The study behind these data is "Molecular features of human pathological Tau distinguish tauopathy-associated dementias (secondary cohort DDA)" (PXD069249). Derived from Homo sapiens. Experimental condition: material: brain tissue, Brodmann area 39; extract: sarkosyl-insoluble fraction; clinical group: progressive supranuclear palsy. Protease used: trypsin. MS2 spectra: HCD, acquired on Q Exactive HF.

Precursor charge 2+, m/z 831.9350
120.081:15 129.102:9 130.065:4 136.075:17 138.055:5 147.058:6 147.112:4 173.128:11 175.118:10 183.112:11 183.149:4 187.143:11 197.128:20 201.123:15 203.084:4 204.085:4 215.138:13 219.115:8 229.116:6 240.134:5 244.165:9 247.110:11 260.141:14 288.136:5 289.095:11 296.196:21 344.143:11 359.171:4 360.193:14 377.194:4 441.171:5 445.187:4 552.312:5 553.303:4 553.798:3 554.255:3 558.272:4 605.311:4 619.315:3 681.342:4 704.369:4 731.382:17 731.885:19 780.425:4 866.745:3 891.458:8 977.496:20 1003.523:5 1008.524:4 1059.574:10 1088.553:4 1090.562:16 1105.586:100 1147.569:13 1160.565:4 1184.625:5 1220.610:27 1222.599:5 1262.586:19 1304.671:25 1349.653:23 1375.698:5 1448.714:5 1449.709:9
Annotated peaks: 175.118 y1; 552.312 y4; 780.425 y6; 1008.524 y8; 1105.586 y9; 1220.610 y10; 1349.653 y11; 1448.714 y12; 215.138 b2; 558.272 b5; 891.458 y7-H2O; 1088.553 y9-NH3; 197.128 b2-H2O; 296.196 b3-H2O; 187.143 a2; 173.128 TV-CO internal; 183.112 TV-H2O internal; 201.123 TV internal; 229.116 VE internal; 344.143 VED internal; 136.075 Y immonium; 1449.709 y12 isotope
Candidate: LTVEDPVT(fo)VEYITR
Confidence: probable
Close rivals: -
Formula: C74H119N17O26 | Calculated mass: 1661.8512 Da | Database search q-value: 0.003 | Measured neutral mass: 1661.855 Da